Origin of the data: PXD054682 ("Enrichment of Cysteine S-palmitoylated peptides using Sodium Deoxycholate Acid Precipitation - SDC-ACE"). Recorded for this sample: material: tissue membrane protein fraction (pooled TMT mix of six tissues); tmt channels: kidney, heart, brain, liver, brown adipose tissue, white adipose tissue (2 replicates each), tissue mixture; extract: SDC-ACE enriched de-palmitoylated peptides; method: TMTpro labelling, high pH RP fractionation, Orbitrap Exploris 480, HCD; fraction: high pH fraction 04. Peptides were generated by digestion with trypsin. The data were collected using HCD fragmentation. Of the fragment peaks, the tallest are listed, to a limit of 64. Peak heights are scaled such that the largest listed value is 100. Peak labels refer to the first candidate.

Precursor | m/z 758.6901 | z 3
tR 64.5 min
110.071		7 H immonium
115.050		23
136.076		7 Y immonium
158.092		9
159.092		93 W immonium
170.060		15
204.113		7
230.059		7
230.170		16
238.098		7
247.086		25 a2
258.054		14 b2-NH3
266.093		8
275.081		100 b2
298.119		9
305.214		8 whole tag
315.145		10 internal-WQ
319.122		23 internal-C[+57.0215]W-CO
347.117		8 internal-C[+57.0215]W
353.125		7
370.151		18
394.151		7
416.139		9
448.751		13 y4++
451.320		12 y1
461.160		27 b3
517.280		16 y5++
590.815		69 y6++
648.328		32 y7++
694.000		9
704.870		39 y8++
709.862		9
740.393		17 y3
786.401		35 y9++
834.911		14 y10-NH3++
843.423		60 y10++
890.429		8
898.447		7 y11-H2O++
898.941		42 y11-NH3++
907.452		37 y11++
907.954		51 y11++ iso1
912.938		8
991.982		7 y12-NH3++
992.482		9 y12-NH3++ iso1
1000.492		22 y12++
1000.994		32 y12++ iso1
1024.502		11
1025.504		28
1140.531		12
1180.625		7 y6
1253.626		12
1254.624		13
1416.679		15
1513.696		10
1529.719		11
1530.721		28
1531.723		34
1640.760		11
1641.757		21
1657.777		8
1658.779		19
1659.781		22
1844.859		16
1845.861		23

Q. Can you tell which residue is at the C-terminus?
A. It is lysine (K).

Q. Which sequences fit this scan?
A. NC[+57.0215]WQNYLDFHRC[+57.0215]EK[+304.2071]
Confidence in the match: 0.99
Could also be: n/a